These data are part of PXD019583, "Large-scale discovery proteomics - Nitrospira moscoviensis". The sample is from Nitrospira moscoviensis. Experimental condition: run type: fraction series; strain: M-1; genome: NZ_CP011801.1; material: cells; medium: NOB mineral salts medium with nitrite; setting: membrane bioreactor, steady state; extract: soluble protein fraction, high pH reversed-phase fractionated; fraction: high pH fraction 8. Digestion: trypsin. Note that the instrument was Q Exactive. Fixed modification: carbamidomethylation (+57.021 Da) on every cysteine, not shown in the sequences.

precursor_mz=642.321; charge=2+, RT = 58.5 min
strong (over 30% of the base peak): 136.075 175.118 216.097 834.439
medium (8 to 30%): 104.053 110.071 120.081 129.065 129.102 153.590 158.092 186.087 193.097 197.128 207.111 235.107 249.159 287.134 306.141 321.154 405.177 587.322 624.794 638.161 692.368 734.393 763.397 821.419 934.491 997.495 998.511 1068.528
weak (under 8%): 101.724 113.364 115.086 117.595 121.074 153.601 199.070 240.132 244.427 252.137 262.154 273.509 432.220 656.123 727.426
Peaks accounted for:
ion	m/z
y(1) +R	175.118
y(3) +QE	432.220
y(5) +FL	692.368
y(6) +A	763.397
y(7) +A	834.439
y(8) +Y	997.495
y(9) +A	1068.528
b(2) +TN	216.097
b(3) +A	287.134
y(1)-NH3	158.092
b(2)-NH3	199.070
int NA	186.087
int AY-CO	207.111
int AY	235.107
int AYA	306.141
F immonium	120.081
Y immonium	136.075
Assignment: TNAYAAFLQER - 99%
PTMs: none
Theoretical neutral mass: 1282.6306 Da
Share of listed intensity explained: 56%
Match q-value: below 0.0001
Protein match: Iron(III) dicitrate transport protein FecA (fecA, A0A0K2G9R9)
Observed mass: 1282.627 Da
Order not fixed by the main ion series: T1-N2, F7-L8, Q9-E10